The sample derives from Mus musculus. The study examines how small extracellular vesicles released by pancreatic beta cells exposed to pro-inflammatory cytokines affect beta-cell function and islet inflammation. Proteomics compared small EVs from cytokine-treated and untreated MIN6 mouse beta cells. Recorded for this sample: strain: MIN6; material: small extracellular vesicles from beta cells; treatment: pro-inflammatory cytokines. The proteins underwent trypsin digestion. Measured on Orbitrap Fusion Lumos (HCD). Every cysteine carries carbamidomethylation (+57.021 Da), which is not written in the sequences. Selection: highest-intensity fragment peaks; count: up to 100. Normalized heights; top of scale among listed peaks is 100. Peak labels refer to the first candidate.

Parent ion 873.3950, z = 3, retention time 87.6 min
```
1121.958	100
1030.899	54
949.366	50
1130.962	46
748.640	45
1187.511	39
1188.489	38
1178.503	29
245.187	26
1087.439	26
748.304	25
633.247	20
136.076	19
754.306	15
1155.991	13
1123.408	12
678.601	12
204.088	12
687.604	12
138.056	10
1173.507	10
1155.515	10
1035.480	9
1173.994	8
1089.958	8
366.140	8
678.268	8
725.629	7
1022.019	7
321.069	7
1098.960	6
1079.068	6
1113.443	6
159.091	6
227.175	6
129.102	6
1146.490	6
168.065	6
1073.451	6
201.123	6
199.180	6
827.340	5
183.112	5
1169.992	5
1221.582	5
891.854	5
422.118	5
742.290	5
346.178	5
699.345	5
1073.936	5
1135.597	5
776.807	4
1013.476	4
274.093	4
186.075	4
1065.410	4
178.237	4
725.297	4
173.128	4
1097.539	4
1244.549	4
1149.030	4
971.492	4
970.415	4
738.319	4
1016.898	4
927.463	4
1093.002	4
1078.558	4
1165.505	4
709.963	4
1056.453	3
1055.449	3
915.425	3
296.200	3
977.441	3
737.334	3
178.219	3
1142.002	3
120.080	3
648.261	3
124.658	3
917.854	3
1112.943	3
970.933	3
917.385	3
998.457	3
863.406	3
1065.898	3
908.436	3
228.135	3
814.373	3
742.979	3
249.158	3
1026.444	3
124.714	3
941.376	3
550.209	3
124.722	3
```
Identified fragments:
- 245.187: y2
- 321.069: b2
- 422.118: b3
- 550.209: b4
- 648.261: b10++
- 776.807: b12++
- 891.854: b14++
- 949.366: b15++
- 1030.899: b16++
- 1087.439: b17++
- 1130.962: b18++
- 227.175: y2-H2O
- 1121.958: b18-H2O++
- 1178.503: b19-H2O++
- 173.128: int LS-CO
- 183.112: int LS-H2O
- 201.123: int LS
- 136.076: imm(Y)
Best match: CCTKPESERM[Oxidation]PCTEDYLSLIL
Chance of being right: 0.98
Close rivals: none
Theoretical neutral mass: 2617.1532 Da | Error: +3.8 ppm | Matched intensity: 41% | Backbone bonds with an ion: 11 of 20 | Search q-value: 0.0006 | From protein: Albumin (ALB, P02769) | Location: 460-480 | Organism: Bos taurus | Residues whose order the peaks leave open: P5-M10, P11-C12, T13-E14